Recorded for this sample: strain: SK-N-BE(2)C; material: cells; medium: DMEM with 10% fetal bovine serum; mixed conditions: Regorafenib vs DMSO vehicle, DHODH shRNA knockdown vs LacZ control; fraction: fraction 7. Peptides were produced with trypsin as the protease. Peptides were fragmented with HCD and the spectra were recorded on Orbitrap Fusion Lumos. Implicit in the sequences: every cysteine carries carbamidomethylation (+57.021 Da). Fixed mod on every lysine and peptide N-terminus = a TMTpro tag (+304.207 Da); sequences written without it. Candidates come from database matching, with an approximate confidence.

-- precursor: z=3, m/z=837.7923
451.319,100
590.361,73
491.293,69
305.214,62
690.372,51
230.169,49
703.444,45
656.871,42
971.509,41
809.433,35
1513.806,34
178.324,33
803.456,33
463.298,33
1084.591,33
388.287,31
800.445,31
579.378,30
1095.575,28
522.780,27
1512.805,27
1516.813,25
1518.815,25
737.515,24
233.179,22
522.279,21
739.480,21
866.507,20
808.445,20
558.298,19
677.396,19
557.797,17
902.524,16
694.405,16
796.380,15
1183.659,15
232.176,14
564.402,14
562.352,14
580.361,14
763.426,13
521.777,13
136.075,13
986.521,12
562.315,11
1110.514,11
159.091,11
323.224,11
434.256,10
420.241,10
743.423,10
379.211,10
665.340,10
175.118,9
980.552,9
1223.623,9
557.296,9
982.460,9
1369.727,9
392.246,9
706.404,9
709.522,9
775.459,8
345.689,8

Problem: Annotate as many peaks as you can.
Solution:
| m/z | ion |
|---|---|
| 451.319 | y1 |
| 580.361 | y2 |
| 743.423 | y3 |
| 800.445 | y4 |
| 986.521 | y5 |
| 737.515 | b1 |
| 656.871 | b6 2+ |
| 706.404 | b7 2+ |
| 763.426 | b8 2+ |
| 562.352 | y2-H2O |
| 709.522 | a1 |
| 136.075 | immonium Y |
| 159.091 | immonium W |
| 305.214 | intact tag |

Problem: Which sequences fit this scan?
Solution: {"KPFSEDVNWGYEK": 0.99}

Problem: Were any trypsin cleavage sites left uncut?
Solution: No, none.

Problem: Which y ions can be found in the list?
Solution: y1, y2, y3, y4 and y5.